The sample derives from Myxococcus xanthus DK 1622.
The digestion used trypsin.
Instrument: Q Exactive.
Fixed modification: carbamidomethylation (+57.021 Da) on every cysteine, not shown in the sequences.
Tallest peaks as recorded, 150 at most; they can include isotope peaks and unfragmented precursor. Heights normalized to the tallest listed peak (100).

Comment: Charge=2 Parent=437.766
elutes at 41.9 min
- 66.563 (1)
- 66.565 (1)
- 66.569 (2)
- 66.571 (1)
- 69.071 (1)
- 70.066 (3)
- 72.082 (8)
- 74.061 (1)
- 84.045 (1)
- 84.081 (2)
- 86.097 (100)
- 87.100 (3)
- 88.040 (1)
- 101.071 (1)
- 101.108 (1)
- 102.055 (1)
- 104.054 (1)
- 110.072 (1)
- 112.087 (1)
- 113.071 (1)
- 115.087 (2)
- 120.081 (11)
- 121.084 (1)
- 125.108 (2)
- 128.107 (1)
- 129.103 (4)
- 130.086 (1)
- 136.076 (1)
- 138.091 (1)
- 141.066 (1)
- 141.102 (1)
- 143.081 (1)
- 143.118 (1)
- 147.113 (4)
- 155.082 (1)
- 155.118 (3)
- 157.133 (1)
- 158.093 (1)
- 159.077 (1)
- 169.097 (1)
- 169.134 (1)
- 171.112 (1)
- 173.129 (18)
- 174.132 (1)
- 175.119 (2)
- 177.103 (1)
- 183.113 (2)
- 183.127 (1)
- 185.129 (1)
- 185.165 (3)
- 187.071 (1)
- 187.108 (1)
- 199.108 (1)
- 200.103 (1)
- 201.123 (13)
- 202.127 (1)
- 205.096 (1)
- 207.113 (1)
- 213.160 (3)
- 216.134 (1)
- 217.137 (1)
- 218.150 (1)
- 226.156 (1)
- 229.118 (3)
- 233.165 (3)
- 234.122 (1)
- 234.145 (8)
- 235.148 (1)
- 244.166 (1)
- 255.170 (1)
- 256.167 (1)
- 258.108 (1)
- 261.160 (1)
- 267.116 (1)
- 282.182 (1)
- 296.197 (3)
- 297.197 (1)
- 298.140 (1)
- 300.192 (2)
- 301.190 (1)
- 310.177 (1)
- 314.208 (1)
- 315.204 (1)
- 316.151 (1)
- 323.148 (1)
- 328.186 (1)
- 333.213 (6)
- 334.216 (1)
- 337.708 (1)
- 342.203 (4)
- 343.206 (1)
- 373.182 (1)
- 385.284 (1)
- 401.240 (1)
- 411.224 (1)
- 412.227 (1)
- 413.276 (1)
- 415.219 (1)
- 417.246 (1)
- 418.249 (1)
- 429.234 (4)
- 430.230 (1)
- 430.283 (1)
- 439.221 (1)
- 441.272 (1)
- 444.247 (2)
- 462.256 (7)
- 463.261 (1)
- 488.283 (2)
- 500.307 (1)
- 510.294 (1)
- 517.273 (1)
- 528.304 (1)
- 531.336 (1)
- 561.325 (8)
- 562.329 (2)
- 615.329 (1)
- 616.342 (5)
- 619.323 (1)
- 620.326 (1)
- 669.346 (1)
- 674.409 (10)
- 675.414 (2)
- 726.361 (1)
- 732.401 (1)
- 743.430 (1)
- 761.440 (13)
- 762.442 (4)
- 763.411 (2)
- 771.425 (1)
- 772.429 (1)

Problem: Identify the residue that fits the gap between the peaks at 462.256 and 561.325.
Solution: Observed difference: 99.069. Matching residue: valine (V). Residue mass: 99.068.

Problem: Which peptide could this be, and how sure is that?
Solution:
1) LSLVEVSK - 99%

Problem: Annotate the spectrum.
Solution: 72.082 imm V | 84.045 imm E-H2O | 84.081 imm K-NH3 | 86.097 imm L/I | 87.100 imm L/I 13C | 101.108 imm K | 102.055 imm E | 129.103 y1-H2O | 130.086 y1-NH3 | 147.113 y1 | 169.097 int(VS-H2O) | 173.129 a2 | 174.132 a2 13C | 183.113 b2-H2O | 185.165 int(LV-CO) | 187.108 int(VS) | 201.123 b2 | 202.127 b2 13C | 213.160 int(LV) | 216.134 y2-H2O | 229.118 int(VE) | 234.145 y2 | 235.148 y2 13C | 282.182 int(SLV-H2O) | 296.197 b3-H2O | 297.197 b3-H2O 13C | 298.140 int(EVS-H2O) | 300.192 int(SLV) | 310.177 int(VEV-H2O) | 314.208 b3 | 315.204 y3-H2O | 316.151 int(EVS) | 328.186 int(VEV) | 333.213 y3 | 334.216 y3 13C | 337.708 y6 2+ | 342.203 int(LVE) | 343.206 int(LVE) 13C | 385.284 a4 | 413.276 b4 | 415.219 int(VEVS) | 429.234 int(SLVE) | 441.272 int(LVEV) | 444.247 y4-H2O | 462.256 y4 | 463.261 y4 13C | 561.325 y5 | 562.329 y5 13C | 674.409 y6 | 675.414 y6 13C | 743.430 y7-H2O | 761.440 y7 | 762.442 y7 13C

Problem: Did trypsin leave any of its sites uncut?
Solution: There are none.